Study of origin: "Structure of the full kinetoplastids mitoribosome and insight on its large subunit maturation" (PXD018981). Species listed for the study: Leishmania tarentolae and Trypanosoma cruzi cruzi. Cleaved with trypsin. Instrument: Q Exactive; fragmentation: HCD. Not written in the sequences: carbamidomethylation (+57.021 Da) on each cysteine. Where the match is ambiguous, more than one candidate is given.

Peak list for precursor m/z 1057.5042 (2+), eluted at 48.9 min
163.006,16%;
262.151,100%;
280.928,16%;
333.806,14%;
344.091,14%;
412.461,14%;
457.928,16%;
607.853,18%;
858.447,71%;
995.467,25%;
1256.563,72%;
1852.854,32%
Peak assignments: {"262.151": "y2", "858.447": "y7", "1256.563": "b12", "1852.854": "b17"}
Leading candidate: SSSPPPTTEEKDPLDRDSR
Estimated probability: 0.60
Competing matches: nothing close
Neutral mass: 2112.994 Da